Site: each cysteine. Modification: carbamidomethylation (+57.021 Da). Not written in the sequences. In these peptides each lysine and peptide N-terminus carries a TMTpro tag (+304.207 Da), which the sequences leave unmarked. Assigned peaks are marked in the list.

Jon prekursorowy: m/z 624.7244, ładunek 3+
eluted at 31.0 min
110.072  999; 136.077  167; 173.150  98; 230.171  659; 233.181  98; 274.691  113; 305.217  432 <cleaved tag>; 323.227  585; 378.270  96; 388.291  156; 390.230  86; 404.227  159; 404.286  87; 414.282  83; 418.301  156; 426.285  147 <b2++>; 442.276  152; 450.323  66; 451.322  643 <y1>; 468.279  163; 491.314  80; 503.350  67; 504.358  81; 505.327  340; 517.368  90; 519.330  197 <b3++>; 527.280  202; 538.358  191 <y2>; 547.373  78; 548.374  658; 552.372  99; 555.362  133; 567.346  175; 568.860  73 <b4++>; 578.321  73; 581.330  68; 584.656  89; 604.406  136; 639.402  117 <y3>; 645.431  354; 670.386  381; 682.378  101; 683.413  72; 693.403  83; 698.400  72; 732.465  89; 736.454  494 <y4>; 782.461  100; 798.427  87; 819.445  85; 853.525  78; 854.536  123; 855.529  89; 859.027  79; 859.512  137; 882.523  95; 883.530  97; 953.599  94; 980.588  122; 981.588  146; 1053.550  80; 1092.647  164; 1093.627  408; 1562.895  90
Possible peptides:
* KNWVPTSK (firm)
Species: Mus musculus | Measured neutral mass: 1871.151 Da | Stretches of unproven order: K1-N2

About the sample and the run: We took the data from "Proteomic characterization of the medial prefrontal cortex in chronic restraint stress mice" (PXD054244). The sample was prepared from Mus musculus. Experimental condition: material: medial prefrontal cortex. Digested with trypsin. Tandem mass spectra were obtained on Orbitrap Fusion Lumos.